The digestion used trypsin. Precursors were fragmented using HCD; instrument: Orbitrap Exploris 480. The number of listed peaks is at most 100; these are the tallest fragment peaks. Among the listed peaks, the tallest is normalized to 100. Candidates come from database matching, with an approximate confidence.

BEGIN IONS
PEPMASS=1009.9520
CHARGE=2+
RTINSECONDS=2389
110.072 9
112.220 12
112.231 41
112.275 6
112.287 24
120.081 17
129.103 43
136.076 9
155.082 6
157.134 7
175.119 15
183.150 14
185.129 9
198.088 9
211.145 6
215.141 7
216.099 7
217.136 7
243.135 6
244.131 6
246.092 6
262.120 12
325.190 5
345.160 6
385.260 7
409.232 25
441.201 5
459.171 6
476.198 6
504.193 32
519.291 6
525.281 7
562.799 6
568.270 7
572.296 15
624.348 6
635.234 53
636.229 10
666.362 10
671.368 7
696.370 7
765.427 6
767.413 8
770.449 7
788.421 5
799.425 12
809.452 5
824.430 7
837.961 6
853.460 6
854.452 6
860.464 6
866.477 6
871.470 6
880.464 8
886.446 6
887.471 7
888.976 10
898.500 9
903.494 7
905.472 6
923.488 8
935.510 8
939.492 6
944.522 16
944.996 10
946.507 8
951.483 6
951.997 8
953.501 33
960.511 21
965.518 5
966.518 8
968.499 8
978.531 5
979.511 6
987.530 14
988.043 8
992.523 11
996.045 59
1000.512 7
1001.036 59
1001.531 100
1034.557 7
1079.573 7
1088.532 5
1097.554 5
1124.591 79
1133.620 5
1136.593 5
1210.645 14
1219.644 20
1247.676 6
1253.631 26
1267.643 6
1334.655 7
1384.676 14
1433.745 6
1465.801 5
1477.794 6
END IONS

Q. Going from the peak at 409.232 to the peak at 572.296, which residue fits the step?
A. With a residue mass of 163.063, tyrosine (Y) matches the gap of 163.064.

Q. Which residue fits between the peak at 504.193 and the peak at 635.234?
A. The difference is 131.041, which corresponds to methionine (M), residue mass 131.040.

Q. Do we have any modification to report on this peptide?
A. Yes, this peptide carries cyclisation to pyroglutamate on the N-terminus.

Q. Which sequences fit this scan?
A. [Gln->pyro-Glu]-QMFNMMEPEVQVYPHR (firm)

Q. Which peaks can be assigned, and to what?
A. y1+ 175.119, y3+ 409.232, y4+ 572.296, y5+ 671.368, y6+ 799.425, y7+ 898.500, y9+ 1124.591, y9++ 562.799, y10+ 1253.631, y11+ 1384.676, b4+ 504.193, b5+ 635.234, a4+ 476.198, H immonium 110.072, F immonium 120.081, Y immonium 136.076

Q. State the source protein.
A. Aspartate-semialdehyde dehydrogenase (asd, Q726Q8, Nitratidesulfovibrio vulgaris), residues 177 to 192.